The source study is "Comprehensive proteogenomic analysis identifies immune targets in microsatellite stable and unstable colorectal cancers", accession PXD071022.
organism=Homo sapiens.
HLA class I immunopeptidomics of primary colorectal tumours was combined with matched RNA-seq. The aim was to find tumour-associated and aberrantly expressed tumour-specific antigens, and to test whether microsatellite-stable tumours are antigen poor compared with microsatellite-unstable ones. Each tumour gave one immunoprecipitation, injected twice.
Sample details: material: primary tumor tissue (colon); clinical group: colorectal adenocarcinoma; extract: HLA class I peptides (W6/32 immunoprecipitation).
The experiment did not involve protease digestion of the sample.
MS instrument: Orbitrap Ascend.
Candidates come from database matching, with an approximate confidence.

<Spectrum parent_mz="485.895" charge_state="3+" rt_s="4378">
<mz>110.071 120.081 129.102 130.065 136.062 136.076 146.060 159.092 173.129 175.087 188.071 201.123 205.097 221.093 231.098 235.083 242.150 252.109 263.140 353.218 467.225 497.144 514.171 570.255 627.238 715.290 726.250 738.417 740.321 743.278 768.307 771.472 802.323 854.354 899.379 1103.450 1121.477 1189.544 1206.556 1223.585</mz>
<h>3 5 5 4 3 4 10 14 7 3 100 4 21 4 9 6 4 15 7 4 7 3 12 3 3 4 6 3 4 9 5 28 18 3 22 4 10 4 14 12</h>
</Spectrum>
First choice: NHM[Oxidation]DPDKLNGLW (90%)
Formula: C63H94N18O20S; Explained intensity: 23%; Bonds covered: 5 of 11; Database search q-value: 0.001; Source protein: Torsin-1A-interacting protein 1 (TOR1AIP1, Q5JTV8); Residues: 550-561; Organism: Homo sapiens
Explained peaks:
immonium H	110.071
immonium W	159.092
y1	205.097
b2-NH3	235.083
b2	252.109
b4-NH3	497.144
b4	514.171
b6	726.250
b7	854.354
b10-NH3	1121.477